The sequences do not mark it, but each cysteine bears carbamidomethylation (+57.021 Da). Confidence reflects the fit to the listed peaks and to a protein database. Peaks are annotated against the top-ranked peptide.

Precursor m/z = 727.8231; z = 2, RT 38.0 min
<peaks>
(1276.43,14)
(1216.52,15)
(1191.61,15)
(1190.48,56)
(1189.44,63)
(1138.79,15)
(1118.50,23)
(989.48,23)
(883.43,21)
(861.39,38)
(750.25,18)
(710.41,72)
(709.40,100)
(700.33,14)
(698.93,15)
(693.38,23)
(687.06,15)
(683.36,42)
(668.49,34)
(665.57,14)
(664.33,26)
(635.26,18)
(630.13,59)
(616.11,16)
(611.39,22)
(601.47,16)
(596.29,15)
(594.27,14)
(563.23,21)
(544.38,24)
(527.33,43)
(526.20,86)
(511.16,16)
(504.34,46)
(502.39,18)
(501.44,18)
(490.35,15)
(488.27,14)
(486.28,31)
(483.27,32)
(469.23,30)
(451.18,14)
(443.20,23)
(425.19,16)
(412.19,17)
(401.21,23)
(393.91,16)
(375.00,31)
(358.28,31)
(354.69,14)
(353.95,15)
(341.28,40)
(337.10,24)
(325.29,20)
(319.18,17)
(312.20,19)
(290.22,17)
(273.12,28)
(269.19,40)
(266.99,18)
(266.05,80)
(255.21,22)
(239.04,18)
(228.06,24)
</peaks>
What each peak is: [(266.05, "y2"), (337.10, "y3"), (594.27, "y5"), (750.25, "y6"), (483.27, "y8^2+"), (490.35, "b5"), (861.39, "b8"), (989.48, "b9"), (1118.50, "b10"), (1189.44, "b11"), (1276.43, "b12"), (290.22, "a3"), (1190.48, "b11 isotope")]
Peptide call: VAFGDSQRQEASC, probability 99%
PTMs: only the fixed ones; Elemental formula: C58H91N19O23S; Precursor mass error: +4.2 ppm; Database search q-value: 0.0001; From protein: Autoinducer 2 import ATP-binding protein LsrA (lsrA, P77257); Location: 499-511; Organism: Escherichia coli; Order not shown by the fragments: V1-D5, S6-Q7

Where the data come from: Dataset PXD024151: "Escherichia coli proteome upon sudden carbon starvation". Sample origin: Escherichia coli. The study compares the proteome of Escherichia coli in exponential growth in LB with cells that were suddenly shifted to carbon-free M9 salts for 4 hours. Each condition has two biological replicates, analysed label-free. Sample details: material: cells. The peptides result from digestion with trypsin. Spectra were recorded on LTQ Orbitrap Elite using CID fragmentation. MS2 resolution: low (0.5 m/z tolerance).